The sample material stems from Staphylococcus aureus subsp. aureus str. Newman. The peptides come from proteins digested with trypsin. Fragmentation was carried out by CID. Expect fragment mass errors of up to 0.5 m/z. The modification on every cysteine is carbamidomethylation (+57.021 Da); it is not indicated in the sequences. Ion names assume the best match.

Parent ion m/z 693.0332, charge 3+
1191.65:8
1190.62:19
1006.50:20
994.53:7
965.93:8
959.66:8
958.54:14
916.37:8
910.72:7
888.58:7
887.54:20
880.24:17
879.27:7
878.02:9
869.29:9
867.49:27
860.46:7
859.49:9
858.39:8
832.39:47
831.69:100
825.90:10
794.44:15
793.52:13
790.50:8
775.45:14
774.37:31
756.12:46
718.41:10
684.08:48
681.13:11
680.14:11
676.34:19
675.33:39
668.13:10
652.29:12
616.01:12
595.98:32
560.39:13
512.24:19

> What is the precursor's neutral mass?
The expression (m/z − 1.00728) × 3 evaluates to 2076.078 Da.

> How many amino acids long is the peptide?
17 amino acid residues.

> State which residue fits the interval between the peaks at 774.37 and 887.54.
It works out to 113.17, which fits leucine or isoleucine (L/I) (residue mass 113.08).

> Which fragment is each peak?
{"512.24": "y4", "560.39": "b9²⁺", "595.98": "b10²⁺", "652.29": "b11²⁺", "675.33": "y5", "676.34": "y5 isotope", "774.37": "y6", "775.45": "y6 isotope", "831.69": "b14²⁺", "887.54": "y7", "958.54": "y8", "959.66": "y8 isotope", "965.93": "b16²⁺", "1006.50": "b8", "1190.62": "b10", "1191.65": "b10 isotope"}

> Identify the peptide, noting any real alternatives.
  RLIDEYTDLALVYPMHK (confident)

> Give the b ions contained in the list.
b8, b9, b10, b11, b14 and b16.

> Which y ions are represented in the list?
y4, y5, y6, y7 and y8.

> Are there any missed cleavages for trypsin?
1 altogether: after R1.